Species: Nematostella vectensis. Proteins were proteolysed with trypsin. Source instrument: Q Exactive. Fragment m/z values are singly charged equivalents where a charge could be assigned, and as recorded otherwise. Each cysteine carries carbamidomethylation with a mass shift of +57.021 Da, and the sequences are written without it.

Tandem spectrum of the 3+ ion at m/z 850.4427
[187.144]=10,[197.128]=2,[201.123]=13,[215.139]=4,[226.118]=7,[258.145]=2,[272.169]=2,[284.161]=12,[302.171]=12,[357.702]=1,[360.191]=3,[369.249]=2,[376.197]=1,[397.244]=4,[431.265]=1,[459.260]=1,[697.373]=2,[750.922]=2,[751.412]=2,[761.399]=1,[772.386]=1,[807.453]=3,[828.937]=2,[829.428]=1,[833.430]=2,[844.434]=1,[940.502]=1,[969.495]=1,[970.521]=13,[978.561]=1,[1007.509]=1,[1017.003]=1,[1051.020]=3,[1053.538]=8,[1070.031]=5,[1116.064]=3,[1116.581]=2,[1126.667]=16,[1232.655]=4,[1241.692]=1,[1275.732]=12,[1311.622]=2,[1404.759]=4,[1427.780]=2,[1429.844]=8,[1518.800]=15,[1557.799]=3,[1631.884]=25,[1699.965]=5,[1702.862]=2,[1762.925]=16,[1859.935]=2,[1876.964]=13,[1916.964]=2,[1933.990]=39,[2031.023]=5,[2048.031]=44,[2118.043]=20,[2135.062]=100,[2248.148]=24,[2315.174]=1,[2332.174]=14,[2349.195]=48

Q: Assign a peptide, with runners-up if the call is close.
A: TVTLSNGNMLNYDSVLIATGGRPR (99%)

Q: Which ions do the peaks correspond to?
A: 272.17 (y2) | 357.70 (y7++) | 1126.67 (y11) | 1241.69 (y12) | 1404.76 (y13) | 1518.80 (y14) | 1631.88 (y15) | 1762.93 (y16) | 1876.96 (y17) | 1933.99 (y18) | 2048.03 (y19) | 2135.06 (y20) | 2248.15 (y21) | 2349.20 (y22) | 201.12 (b2) | 302.17 (b3) | 697.37 (y7-NH3) | 1859.94 (y17-NH3) | 1916.96 (y18-NH3) | 2118.04 (y20-NH3) | 1116.06 (y21-NH3++) | 2332.17 (y22-NH3) | 284.16 (b3-H2O) | 397.24 (b4-H2O) | 844.43 (parent-H2O+++) | 187.14 (internal-TL-CO) | 197.13 (internal-TL-H2O) | 215.14 (internal-TL)

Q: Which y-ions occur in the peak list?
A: y2, y7, y11, y12, y13, y14, y15, y16, y17, y18, y19, y20, y21 and y22.

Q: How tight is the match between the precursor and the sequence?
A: -0.2 ppm, based on a calculated m/z of 850.4429.

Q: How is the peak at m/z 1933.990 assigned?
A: m/z 1933.990, ion y18, the last 18 residues (GNMLNYDSVLIATGGRPR), charge 1+.